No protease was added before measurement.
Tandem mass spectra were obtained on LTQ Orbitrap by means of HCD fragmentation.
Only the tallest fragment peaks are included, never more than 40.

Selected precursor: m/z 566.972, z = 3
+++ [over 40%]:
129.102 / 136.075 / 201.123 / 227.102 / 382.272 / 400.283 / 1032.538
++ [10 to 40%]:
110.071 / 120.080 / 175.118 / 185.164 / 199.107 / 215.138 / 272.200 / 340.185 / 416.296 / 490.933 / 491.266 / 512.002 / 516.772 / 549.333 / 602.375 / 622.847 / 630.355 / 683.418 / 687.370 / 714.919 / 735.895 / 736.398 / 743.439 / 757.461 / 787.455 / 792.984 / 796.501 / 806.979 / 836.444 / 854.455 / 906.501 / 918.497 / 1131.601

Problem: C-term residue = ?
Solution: R, that is, arginine.

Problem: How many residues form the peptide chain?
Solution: 14 amino acid residues.

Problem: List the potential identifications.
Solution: DIPELVNMGQWKIR [almost certain]

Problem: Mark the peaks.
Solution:
m/z 201.12: a2
m/z 1032.54: y8
m/z 787.46: y6
m/z 340.19: int(IPE)
m/z 622.85: y10++
m/z 736.40: y12++ M+1
m/z 491.27: y12+++ M+1
m/z 602.38: y4
m/z 490.93: y12+++
m/z 516.77: y8++
m/z 735.90: y12++
m/z 918.50: y7
m/z 687.37: y11++
m/z 1131.60: y9
m/z 175.12: y1
m/z 416.30: y3